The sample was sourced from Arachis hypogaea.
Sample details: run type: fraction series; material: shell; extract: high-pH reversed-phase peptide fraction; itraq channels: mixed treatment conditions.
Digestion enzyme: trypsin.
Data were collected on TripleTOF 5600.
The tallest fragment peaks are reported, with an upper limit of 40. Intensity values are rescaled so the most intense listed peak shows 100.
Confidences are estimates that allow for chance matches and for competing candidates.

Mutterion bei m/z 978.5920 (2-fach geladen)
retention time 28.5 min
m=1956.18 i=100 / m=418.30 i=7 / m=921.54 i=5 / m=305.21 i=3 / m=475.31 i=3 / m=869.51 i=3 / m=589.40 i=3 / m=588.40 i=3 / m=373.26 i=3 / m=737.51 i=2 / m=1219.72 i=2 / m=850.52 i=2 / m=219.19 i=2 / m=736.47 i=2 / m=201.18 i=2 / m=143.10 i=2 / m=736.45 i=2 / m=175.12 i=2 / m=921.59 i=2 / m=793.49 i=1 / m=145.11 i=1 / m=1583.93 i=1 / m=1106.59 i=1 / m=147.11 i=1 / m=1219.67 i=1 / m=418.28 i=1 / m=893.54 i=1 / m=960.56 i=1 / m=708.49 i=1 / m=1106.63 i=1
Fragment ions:
mz,ion
175.12,y1
305.21,whole tag
373.26,y3
737.51,b1
1106.63,y10
1219.72,y11
1583.93,b9
First choice: [+304.2054]-K[+304.2054]LFGVTTLDVVR [90%]
Elemental formula: C76[13C]14H154N22[15N]2O23
Theoretical neutral mass: 1955.2029 Da
Precursor error: -17.1 ppm
Bond coverage: 4 of 11
Precursor neutral mass: 1955.169 Da
Order not fixed by the main ion series: F3-D9